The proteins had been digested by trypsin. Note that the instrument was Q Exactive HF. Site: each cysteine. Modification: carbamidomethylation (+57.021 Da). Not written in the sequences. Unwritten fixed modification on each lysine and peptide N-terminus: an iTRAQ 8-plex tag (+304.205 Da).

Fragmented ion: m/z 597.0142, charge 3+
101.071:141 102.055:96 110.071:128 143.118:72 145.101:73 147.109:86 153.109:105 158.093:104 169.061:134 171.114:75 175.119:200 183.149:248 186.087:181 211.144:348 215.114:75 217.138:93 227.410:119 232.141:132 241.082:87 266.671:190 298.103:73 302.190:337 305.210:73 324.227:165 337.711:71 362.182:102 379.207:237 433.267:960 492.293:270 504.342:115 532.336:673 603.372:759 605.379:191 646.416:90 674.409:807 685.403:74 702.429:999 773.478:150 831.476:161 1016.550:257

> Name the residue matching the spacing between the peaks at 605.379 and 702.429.
The distance between the peaks is 97.050, which fits the residue mass of proline (P), 97.053.

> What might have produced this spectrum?
1. QVAAVGQEPLLFGR [high]

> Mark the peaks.
702.43 -> y6, 433.27 -> b1, 674.41 -> b4, 603.37 -> b3, 532.34 -> b2, 211.14 -> int PL, 492.29 -> y4, 1016.55 -> y9, 183.15 -> int PL-CO, 379.21 -> y3, 175.12 -> y1, 605.38 -> y5, 186.09 -> int GQ, 324.23 -> int PLL, 831.48 -> y7, 773.48 -> b5, 101.07 -> imm. Q, 232.14 -> y2, 504.34 -> a2, 158.09 -> y1-NH3, 362.18 -> y3-NH3, 102.06 -> imm. E, 646.42 -> a4, 171.11 -> int VA, 215.11 -> y2-NH3, 685.40 -> y6-NH3, 305.21 -> cleaved tag, 143.12 -> int VA-CO

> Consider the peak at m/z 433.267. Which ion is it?
The peak at m/z 433.267 is assigned to b1, which represents the first residue (Q), charge 1+.

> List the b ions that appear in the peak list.
b1, b2, b3, b4 and b5.